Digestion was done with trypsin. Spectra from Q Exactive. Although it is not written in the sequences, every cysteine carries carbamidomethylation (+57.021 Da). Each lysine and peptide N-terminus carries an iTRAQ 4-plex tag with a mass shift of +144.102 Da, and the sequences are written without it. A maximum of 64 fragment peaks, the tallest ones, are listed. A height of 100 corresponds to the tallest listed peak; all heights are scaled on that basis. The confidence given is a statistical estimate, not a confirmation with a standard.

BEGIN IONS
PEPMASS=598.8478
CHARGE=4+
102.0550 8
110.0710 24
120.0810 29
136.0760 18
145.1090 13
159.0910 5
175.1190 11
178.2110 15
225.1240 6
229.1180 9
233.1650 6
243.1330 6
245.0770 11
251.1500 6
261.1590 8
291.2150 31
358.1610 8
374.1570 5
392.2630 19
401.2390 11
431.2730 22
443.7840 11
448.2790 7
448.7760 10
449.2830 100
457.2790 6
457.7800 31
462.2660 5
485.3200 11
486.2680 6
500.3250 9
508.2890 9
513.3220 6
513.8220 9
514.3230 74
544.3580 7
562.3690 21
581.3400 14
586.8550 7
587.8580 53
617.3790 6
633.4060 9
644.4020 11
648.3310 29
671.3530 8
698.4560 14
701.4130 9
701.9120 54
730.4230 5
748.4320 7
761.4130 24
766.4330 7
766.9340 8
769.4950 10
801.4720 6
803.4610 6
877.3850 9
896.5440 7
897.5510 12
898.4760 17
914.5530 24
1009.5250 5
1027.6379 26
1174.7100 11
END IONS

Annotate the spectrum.
  291.2150 y1
  392.2630 y2
  449.2830 y3
  562.3690 y4
  633.4060 y5
  748.4320 y6
  801.4720 b5
  401.2390 b5++
  914.5530 b6
  457.7800 b6++
  1027.6379 b7
  514.3230 b7++
  1174.7100 b8
  587.8580 b8++
  644.4020 b9++
  701.9120 b10++
  766.4330 b11++
  431.2730 y3-H2O
  544.3580 y4-H2O
  730.4230 y6-H2O
  896.5440 b6-H2O
  448.7760 b6-H2O++
  225.1240 int(EL-H2O)
  229.1180 int(ID)
  233.1650 int(IF-CO)
  243.1330 int(EL)
  245.0770 int(DE)
  261.1590 int(IF)
  358.1610 int(IDE)
  102.0550 immonium E
  120.0810 immonium F
  145.1090 tag ion
  766.9340 b11++ iso1

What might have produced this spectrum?
EKAPSIIFIDELDAIGTK (0.99)

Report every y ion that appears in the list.
y1, y2, y3, y4, y5 and y6.

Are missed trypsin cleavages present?
Yes, 1: after K2.